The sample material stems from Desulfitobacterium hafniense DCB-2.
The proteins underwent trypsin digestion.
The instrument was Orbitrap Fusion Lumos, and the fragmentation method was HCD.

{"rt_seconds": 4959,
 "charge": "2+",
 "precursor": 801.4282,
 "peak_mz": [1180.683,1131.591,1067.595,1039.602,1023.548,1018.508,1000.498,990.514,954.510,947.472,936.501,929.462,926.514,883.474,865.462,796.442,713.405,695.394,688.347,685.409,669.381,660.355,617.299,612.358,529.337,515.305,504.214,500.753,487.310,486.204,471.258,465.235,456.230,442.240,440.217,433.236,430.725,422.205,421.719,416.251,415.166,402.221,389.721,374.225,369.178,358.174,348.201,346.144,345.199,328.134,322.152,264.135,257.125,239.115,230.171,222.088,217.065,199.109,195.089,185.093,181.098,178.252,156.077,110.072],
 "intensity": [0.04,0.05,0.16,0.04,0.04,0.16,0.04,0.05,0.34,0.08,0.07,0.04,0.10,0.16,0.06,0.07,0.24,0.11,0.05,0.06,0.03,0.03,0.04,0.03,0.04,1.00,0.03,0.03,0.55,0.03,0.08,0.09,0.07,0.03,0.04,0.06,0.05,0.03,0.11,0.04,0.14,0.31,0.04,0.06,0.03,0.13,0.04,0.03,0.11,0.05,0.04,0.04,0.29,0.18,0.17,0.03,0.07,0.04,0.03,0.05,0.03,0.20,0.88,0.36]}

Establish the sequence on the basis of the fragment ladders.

From precursor m/z 801.4282 and charge 2+, the neutral mass comes to 1600.842 Da.

y ladder, read from the C-terminal end, beginning with water plus a proton (19.018):
y1 156.077: +137.059 = H
y2 257.125: +101.048 = T
y3 358.174: +101.049 = T
y4 471.258: +113.084 = L/I
Last y -> MH+ (whole peptide): 1130.59 = a gap, left open

b ladder (N-terminus first), start = proton (1.007):
b1 345.199: +344.192 = D with the terminal +229.16
b2 402.221: +57.022 = G
b3 515.305: +113.084 = L/I
b4 612.358: +97.053 = P
b5 713.405: +101.047 = T
b7 947.472: +234.067 = possibly M(+15.99) + S (order not shown)
b8 1018.508: +71.036 = A
b9 1131.591: +113.083 = L/I

The steps fix (+229.16)-DGLPT<234.067>ALLTTH, where a mass stands for residues that they leave open. I and L are not distinguished.

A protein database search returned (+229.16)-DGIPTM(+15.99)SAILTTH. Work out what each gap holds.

Gap 234.067 -> M(+15.99)S (234.067)
Peptide mass: 1600.833 Da (calculated).

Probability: 0.99
Peak annotations: 515.31 = b3 | 156.08 = y1 | 487.31 = a3 | 110.07 = imm H | 954.51 = b8-CH4SO | 402.22 = b2 | 257.13 = y2 | 713.41 = b5 | 239.12 = y2-H2O | 230.17 = intact tag | 1018.51 = b8 | 883.47 = b7-CH4SO | 1067.60 = b9-CH4SO | 358.17 = y3 | 345.20 = b1 | 695.39 = b5-H2O | 471.26 = y4 | 947.47 = b7 | 796.44 = b6-CH4SO | 685.41 = a5 | 374.23 = a2 | 1131.59 = b9 | 990.51 = a8 | 328.13 = PTM(+15.99)-H2O internal | 1180.68 = b10-CH4SO | 199.11 = PT internal | 617.30 = PTM(+15.99)SAI internal | 1023.55 = y10-CH4SO | 929.46 = b7-H2O | 1000.50 = b8-H2O | 181.10 = PT-H2O internal | 346.14 = PTM(+15.99) internal | 504.21 = PTM(+15.99)SA internal | 612.36 = b4